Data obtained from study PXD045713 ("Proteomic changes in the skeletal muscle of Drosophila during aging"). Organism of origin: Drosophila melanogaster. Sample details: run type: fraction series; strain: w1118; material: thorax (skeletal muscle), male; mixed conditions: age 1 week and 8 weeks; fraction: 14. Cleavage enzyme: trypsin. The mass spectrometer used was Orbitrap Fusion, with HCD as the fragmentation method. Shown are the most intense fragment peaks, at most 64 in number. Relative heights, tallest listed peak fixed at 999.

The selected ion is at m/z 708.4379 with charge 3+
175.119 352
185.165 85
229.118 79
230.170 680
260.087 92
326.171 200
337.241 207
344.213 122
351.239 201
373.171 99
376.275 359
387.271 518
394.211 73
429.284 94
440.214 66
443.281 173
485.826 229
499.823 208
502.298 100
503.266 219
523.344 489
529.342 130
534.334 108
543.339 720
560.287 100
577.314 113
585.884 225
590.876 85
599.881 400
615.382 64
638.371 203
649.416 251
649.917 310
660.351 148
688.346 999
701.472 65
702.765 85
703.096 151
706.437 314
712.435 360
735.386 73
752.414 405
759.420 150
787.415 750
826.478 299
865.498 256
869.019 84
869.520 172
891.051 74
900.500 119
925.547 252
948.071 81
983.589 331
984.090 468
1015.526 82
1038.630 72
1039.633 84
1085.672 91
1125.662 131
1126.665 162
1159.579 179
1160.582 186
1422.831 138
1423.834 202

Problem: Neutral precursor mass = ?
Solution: M = (m/z − 1.00728) × 3 = 2122.292 Da.

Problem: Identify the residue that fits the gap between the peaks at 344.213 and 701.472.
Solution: Gap 357.259: lysine (K) with a TMT 6/10/11-plex tag, residue mass 357.258.

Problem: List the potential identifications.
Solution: [TMT6plex]-NK[TMT6plex]PSLSIVNPLDVLR, probability 0.99

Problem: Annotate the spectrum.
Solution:
m/z 175.119: y1
m/z 230.170: cleaved tag
m/z 326.171: internal PLD
m/z 344.213: b1
m/z 351.239: b2++
m/z 387.271: y3
m/z 440.214: internal NPLD
m/z 443.281: b4++
m/z 499.823: b5++
m/z 502.298: y4
m/z 534.334: b6-H2O++
m/z 543.339: b6++
m/z 590.876: b7-H2O++
m/z 599.881: b7++
m/z 615.382: y5
m/z 649.416: b8++
m/z 649.917: b8++ iso1
m/z 701.472: b2
m/z 702.765: parent-NH3+++
m/z 703.096: parent-NH3+++ iso1
m/z 706.437: b9++
m/z 712.435: y6
m/z 826.478: y7
m/z 869.019: b12++
m/z 869.520: b12++ iso1
m/z 925.547: y8
m/z 1038.630: y9
m/z 1039.633: y9 iso1
m/z 1085.672: b6
m/z 1125.662: y10
m/z 1126.665: y10 iso1
m/z 1422.831: y13
m/z 1423.834: y13 iso1